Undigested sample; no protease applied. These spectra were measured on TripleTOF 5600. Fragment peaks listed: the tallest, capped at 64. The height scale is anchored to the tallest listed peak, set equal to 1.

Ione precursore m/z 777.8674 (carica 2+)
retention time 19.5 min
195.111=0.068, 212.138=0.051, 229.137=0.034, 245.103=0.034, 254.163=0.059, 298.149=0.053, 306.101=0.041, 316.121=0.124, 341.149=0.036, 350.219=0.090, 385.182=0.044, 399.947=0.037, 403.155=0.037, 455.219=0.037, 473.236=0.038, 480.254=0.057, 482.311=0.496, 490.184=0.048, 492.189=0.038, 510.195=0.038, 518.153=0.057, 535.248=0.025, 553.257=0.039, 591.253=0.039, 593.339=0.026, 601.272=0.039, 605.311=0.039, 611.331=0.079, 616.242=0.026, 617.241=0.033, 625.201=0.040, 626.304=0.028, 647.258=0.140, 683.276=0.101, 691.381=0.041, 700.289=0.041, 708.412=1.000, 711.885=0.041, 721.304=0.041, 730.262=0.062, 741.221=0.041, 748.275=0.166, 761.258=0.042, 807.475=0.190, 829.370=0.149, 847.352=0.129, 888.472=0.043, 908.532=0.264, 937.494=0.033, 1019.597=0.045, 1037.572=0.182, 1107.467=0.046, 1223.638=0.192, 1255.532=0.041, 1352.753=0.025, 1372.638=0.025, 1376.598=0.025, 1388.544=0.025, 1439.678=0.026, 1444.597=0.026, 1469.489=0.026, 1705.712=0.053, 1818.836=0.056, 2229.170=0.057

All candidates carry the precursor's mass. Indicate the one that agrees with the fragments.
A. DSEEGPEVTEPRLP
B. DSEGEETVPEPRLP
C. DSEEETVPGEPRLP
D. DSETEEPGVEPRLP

Choice B (DSEGEETVPEPRLP).

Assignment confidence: 99%
Fragment ions:
- 254.163: int(PR)
- 316.121: int(EGE)
- 403.155: int(SEGE)
- 480.254: int(PEPR)
- 482.311: y4
- 593.339: y5-H2O
- 691.381: y6-NH3
- 708.412: y6
- 730.262: b7-H2O
- 748.275: b7
- 807.475: y7
- 847.352: b8
- 908.532: y8
- 1037.572: y9
- 1223.638: y11
- 1439.678: b13